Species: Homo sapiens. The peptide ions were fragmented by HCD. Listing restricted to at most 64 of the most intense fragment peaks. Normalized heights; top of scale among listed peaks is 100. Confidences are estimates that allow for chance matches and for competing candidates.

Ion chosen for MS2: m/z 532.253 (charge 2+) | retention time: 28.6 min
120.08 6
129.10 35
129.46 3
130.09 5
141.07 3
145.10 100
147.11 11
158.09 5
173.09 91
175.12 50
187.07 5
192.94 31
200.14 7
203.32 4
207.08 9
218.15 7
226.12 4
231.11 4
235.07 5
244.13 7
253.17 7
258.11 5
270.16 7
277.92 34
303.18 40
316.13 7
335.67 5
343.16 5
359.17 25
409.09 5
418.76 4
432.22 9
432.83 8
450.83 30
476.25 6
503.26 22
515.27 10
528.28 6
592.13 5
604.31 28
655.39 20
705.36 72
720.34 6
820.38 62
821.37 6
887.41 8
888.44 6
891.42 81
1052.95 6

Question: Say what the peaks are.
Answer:
145.10  a(2)
173.09  b(2)
891.42  y(8)
705.36  y(6)
820.38  y(7)
175.12  y(1)
303.18  y(2)
604.31  y(5)
503.26  y(4)
432.22  y(3)
244.13  b(3)
158.09  y(1)-17
187.07  internal AD
258.11  internal EQ
226.12  b(3)-18

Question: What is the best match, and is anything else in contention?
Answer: TAADTTAEQR 0.99

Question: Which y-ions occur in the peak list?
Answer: y1, y2, y3, y4, y5, y6, y7 and y8.

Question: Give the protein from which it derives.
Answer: DNA methyltransferase 1-associated protein 1 (DMAP1, Q9NPF5), residues 273 to 282.

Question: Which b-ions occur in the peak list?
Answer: b2 and b3.

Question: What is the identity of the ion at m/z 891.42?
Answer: m/z 891.42 = y(8); the last 8 residues (ADTTAEQR), charge 1+.